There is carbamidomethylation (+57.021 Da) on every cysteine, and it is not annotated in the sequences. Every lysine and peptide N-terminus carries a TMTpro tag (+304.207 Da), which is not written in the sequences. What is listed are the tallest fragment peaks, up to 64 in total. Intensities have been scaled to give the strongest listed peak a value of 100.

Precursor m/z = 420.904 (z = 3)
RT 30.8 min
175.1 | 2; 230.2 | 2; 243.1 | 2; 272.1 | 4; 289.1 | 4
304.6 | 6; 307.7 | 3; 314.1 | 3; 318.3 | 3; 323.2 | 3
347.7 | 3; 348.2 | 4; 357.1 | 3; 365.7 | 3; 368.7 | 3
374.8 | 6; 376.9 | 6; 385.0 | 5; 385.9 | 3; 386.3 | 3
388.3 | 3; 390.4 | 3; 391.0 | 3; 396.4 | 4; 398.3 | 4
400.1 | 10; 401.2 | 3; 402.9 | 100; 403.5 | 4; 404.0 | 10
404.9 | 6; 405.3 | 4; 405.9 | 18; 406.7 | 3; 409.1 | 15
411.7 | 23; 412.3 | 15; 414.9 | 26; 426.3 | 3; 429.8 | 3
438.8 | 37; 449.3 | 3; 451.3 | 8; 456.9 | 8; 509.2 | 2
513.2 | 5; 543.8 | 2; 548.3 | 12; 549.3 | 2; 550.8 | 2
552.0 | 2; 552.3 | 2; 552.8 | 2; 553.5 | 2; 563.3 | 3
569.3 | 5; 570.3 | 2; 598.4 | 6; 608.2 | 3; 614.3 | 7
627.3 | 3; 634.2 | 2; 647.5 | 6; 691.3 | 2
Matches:
1. SGVVTSHGGR, secure
Modifications: only the fixed ones; Elemental formula: C46[13C]7H90N16[15N]2O17; Share of listed intensity explained: 18%; Source protein: 5-oxoprolinase subunit A (pxpA, A0A291Q3U2)
Ion assignments: 175.1 -> y1+ | 289.1 -> y3+ | 409.1 -> y4-NH3+ or b6-H2O++ | 414.9 -> p-H2O+++ | 449.3 -> b2+ | 513.2 -> y5+ | 548.3 -> b3+ | 549.3 -> b3+ M+1 | 614.3 -> y6+ | 647.5 -> b4+

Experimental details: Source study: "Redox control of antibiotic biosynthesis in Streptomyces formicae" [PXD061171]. The sample derives from Streptomyces formicae. Digest: trypsin. Instrument: Orbitrap Eclipse, CID. Fragments were measured at unit resolution, so match them within 0.5 m/z.